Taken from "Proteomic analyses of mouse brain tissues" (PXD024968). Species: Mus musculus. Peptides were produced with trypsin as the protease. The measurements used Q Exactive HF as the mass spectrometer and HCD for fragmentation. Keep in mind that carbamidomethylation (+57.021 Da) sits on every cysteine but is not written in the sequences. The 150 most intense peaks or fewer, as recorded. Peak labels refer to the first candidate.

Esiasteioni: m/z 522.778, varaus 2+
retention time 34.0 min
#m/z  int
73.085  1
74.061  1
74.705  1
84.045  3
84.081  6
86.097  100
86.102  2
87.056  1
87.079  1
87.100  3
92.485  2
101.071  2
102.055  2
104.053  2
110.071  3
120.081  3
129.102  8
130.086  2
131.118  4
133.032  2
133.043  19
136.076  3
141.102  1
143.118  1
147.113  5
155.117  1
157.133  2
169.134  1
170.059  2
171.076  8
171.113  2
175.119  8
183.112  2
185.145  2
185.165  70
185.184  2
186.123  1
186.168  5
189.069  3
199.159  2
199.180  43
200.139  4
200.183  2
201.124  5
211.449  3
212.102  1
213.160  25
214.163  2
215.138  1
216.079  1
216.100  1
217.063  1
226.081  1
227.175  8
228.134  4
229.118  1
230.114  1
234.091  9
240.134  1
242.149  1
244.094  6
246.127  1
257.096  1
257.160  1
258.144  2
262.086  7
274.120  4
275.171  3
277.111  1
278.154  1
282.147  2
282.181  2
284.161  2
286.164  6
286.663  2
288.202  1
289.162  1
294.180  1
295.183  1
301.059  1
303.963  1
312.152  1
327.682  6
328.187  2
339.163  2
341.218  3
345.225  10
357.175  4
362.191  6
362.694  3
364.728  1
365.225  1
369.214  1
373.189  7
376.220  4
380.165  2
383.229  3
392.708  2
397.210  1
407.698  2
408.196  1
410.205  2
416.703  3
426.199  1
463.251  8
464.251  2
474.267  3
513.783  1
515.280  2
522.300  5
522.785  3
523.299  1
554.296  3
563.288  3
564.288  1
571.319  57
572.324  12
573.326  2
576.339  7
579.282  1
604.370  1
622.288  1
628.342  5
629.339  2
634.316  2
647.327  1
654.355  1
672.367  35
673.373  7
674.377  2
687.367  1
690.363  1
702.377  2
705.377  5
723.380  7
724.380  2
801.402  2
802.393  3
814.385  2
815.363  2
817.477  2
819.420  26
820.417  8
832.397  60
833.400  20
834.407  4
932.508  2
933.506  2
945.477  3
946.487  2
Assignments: y1 (175.119); y2 (288.202); y3 (345.225); y4 (474.267); y5 (571.319); y5++ (286.164); y6 (672.367); y7 (832.397); y7++ (416.703); y8 (945.477); b2 (213.160); b3 (373.189); y5-NH3 (554.296); y6-H2O (654.355); y6-H2O++ (327.682); y7-H2O (814.385); y7-NH3 (815.363); y7-H2O++ (407.698); a2 (185.165); int GI-CO (143.118); int GI (171.113); int CT-CO (234.091); int LC-CO (246.127); int CT (262.086); int LC (274.120); int PEGI (397.210); immonium T (74.061); immonium E-H2O (84.045); immonium L/I (86.097); immonium E (102.055); immonium C(cam) (133.043); a2 13C (186.168); b2 13C (214.163); y5++ 13C (286.663); y6-H2O++ 13C (328.187); y7-H2O++ 13C (408.196); y5 13C (572.324); y5 13C2 (573.326); y6 13C (673.373); y6 13C2 (674.377); y7 13C (833.400); y7 13C2 (834.407); y8 13C (946.487)
Peptide: VLCTPEGIR
Confidence in the match: 99%
Alternatives: none
Chemical formula: C44H77N13O14S
Calculated monoisotopic mass: 1043.5434 Da
Share of listed intensity explained: 61%
Bonds covered: 8 of 8
Measured neutral mass: 1043.541 Da
Probable second peptide in the scan: LINELSTQK, 2+, precursor 523.30. Ions: y1 (147.113); b2 (227.175); y2 (275.171); b3 (341.218); y3 (376.220); y4 (463.251); y5 (576.339); y6 (705.377); y7 (819.420); y8 (932.508)